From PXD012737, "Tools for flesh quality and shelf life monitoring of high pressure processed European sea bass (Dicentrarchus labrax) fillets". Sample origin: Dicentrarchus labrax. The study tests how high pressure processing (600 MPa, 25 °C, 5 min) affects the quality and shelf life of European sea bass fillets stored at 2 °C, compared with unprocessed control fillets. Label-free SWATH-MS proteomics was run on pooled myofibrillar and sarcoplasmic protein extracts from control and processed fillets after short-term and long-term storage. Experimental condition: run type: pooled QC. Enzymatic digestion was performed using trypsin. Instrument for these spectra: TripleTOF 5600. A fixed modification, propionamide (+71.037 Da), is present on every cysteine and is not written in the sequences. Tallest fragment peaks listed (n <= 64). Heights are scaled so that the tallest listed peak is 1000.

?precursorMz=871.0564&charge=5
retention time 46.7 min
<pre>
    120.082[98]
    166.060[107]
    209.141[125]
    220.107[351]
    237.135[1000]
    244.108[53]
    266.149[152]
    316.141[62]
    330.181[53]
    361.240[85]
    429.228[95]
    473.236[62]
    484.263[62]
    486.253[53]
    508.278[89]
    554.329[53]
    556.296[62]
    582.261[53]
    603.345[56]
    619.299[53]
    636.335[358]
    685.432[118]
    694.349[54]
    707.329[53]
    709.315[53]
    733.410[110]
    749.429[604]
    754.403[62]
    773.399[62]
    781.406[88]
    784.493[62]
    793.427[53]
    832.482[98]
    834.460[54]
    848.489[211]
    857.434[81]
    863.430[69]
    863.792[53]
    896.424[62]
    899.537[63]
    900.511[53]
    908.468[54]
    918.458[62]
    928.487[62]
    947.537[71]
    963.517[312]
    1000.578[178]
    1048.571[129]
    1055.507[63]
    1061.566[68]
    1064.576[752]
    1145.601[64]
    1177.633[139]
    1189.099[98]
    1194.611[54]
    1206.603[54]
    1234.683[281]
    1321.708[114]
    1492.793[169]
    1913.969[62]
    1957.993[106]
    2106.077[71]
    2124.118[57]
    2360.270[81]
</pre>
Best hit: VHPVSTLVQGM(ox)HGVKDEVFLSVPCVLGNSGLTDVIQM(ox)TLK (highly likely, 90%)
Mods: oxidation on M11 and oxidation on M37 | Chemical formula: C191H316N50O59S3 | Precursor error: +0.7 ppm | Explained intensity: 56% | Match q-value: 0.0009 | Taxon: Dicentrarchus labrax | Order taken from the database: V1-H2, P3-L7, V8-L26, G27-N28, T38-K40
Peak annotations: 361.240 is y3 +TLK, 508.278 is y4 +M(ox), 636.335 is y5 +Q, 749.429 is y6 +I, 848.489 is y7 +V, 963.517 is y8 +D, 1064.576 is y9 +T, 1177.633 is y10 +L, 1234.683 is y11 +G, 1321.708 is y12 +S, 1492.793 is y14 +GN, 1206.603 is y33 3+, 237.135 is b2 +VH, 784.493 is y7-CH4SO, 1957.993 is y18-H2O, 1913.969 is b36-NH3 2+, 209.141 is a2, 120.082 is imm(F)